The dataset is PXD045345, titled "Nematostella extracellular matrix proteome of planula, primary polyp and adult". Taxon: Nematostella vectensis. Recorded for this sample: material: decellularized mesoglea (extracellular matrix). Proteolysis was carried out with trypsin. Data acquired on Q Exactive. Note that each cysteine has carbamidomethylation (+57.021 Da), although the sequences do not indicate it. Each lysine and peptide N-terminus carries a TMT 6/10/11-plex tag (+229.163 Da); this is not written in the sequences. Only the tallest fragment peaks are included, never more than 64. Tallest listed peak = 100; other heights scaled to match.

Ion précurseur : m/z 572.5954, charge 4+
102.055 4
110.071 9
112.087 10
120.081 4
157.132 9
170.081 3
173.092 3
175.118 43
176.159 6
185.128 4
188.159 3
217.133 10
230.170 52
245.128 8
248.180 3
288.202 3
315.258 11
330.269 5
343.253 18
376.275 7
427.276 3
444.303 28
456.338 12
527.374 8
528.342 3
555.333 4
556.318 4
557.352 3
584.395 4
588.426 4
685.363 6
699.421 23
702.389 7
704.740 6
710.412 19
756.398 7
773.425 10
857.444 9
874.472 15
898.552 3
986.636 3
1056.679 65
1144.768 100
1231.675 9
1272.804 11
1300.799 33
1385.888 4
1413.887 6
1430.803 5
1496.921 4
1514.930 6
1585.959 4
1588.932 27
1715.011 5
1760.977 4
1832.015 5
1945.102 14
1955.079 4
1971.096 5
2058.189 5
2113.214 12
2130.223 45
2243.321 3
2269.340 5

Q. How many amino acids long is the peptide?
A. The peptide is 16 residues long.

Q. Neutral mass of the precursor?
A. M = (m/z − 1.00728) × 4 = 2286.352 Da.

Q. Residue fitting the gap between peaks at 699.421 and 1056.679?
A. The interval measures 357.258 and matches lysine (K) with a TMT 6/10/11-plex tag, residue mass 357.258.

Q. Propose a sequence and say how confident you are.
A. ILAGDKPFITAEELRR
Confidence: very high

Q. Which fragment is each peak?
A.
Imm-E: 102.055
Imm-R-NH3: 112.087
Imm-F: 120.081
internal LA-CO: 157.132
internal TA: 173.092
y1: 175.118
internal LA: 185.128
internal PF-CO: 217.133
whole tag: 230.170
internal PF: 245.128
a1: 315.258
b1: 343.253
y3-NH3: 427.276
y3: 444.303
b2: 456.338
b3: 527.374
y4-H2O: 555.333
y4-NH3: 556.318
b4: 584.395
y5-NH3: 685.363
b5: 699.421
y5: 702.389
y6-NH3: 756.398
y6: 773.425
y7-NH3: 857.444
y7: 874.472
b6: 1056.679
y10: 1231.675
a8: 1272.804
b8: 1300.799
a9: 1385.888
b9: 1413.887
b10-H2O: 1496.921
b10: 1514.930
b11: 1585.959
y11: 1588.932
b12: 1715.011
y13: 1760.977
y14: 1832.015
y15: 1945.102

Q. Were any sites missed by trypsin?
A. After R15; 1 in total.

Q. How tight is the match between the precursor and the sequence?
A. +2.6 ppm, based on a calculated m/z of 572.5939.

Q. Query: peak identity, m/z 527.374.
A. The ion at m/z 527.374 is b3, corresponding to the first 3 residues (ILA), charge 1+.